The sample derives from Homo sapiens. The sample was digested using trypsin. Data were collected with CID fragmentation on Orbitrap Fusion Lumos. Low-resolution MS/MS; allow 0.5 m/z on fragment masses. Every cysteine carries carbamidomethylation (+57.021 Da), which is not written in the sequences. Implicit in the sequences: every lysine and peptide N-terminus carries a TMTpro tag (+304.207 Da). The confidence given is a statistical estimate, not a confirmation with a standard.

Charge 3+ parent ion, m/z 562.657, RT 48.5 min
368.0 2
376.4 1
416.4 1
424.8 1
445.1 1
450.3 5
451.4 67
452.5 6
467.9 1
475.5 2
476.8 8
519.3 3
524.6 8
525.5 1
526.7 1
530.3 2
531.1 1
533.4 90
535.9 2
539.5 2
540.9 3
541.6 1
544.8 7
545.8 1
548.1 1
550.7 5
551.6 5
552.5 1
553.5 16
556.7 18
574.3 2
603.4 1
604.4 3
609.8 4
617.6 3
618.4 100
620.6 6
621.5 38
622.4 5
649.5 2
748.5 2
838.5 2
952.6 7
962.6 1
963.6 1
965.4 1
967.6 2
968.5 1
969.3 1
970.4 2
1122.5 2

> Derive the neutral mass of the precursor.
Neutral mass = 3 × (m/z − 1.00728) = 1684.949 Da.

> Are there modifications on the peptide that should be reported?
None.

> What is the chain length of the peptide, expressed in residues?
The peptide is 10 residues long.

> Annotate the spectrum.
| m/z | ion |
|---|---|
| 618.4 | b9^2+ |
| 533.4 | b7^2+ |
| 451.4 | y1 |
| 621.5 | y3 |
| 556.7 | precursor-18^3+ |
| 524.6 | b7-18^2+ |
| 476.8 | b6^2+ |
| 952.6 | b6 |
| 452.5 | y1 isotope |
| 622.4 | y3 isotope |
| 604.4 | y3-17 |
| 1122.5 | b8 |
| 368.0 | y4^2+ |

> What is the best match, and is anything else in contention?
  STSEENIGIK [0.99]

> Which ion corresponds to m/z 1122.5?
The peak at m/z 1122.5 is assigned to b8, which represents the first 8 residues (STSEENIG), charge 1+.

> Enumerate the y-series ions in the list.
y1, y3 and y4.

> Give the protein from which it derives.
Glomulin (GLMN, Q92990), residues 585 to 594.

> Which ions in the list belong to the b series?
b6, b7, b8 and b9.